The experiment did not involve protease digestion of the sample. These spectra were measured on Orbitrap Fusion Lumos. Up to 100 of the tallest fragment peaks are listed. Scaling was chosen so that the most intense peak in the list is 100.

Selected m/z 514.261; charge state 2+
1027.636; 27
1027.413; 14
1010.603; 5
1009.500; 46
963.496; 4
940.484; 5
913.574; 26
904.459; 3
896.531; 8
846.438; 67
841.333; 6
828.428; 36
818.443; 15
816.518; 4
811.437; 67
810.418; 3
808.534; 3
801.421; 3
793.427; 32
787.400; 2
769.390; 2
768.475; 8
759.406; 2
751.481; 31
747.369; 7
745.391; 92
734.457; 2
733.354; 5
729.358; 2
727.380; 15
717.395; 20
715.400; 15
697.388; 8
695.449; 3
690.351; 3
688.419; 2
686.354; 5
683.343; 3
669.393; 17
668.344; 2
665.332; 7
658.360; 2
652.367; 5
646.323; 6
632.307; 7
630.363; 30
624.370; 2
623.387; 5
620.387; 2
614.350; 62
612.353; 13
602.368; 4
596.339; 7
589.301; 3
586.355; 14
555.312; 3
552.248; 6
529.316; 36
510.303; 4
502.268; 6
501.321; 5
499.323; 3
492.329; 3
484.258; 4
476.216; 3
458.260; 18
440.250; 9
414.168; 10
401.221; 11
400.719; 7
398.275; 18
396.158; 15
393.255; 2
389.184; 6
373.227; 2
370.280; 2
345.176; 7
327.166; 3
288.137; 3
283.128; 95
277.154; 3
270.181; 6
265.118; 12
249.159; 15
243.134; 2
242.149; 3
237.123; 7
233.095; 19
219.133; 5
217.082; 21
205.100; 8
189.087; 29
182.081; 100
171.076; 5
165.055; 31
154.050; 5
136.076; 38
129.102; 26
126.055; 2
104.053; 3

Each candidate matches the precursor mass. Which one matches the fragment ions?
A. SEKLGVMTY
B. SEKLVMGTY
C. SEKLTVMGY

A
Number of matched b and y ions: 12 for A, 10 for B and 8 for C.

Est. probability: 99%
Labelled peaks: imm M at 104.053 | imm Y at 136.076 | y1 at 182.081 | a2 at 189.087 | int. MT-CO at 205.100 | b2 at 217.082 | int. MT at 233.095 | y2-H2O at 265.118 | int. LGV at 270.181 | y2 at 283.128 | int. GVM at 288.137 | b3-H2O at 327.166 | b3 at 345.176 | int. GVMT at 389.184 | y3-H2O at 396.158 | int. KLGV at 398.275 | int. LGVM at 401.221 | y3 at 414.168 | b4-H2O at 440.250 | b4 at 458.260 | y5-H2O at 552.248 | a6 at 586.355 | b6-H2O at 596.339 | b6 at 614.350 | y6-H2O at 665.332 | y6 at 683.343 | a7 at 717.395 | b7-H2O at 727.380 | b7 at 745.391 | y7-H2O at 793.427 | y7 at 811.437 | a8 at 818.443 | b8-H2O at 828.428 | b8 at 846.438 | y8 at 940.484
Likely interfering peptide: LPKDKLISL, charge 2, m/z 513.83; its peaks: y2 at 219.133 | y6 at 688.419 | b6 at 695.449 | y7 at 816.518 | y8 at 913.574